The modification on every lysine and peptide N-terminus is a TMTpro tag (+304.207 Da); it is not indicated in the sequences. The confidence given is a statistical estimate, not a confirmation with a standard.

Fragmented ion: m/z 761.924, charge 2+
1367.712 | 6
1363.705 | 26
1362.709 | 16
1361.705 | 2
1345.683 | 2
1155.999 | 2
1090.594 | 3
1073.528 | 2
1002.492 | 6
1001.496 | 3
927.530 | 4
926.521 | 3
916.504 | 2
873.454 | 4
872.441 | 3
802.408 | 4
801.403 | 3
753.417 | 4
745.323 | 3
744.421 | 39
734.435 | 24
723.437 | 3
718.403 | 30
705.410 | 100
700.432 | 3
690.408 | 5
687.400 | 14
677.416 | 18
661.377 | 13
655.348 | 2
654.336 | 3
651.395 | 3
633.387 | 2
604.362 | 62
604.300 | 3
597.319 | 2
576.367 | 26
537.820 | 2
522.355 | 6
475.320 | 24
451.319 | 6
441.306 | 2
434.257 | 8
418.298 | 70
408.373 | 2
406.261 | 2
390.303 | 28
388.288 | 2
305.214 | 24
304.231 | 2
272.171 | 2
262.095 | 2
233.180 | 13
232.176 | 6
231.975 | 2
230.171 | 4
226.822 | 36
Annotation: cleaved tag (305.214), a(1) (406.261), b(1) (434.257), y(1) (451.319), y(2) (522.355), b(2) (597.319), y(3)-H2O (633.387), y(3) (651.395), b(3) (654.336), y(4)-NH3 (705.410), p-NH3++ (753.417), b(4) (801.403), b(5) (872.441), y(6) (926.521), b(6) (1001.496)
Peptide: EYGFAEAK (confidence 99%)
Formula: C58[13C]14H109N11[15N]4O20; Calculated monoisotopic mass: 1521.8324 Da; Matched intensity: 25%; Cleavages seen: 7 of 7; Precursor neutral mass: 1521.833 Da; Stretches of unproven order: none

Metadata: Digestion enzyme: trypsin. Tandem mass spectra were obtained on Orbitrap Fusion Lumos.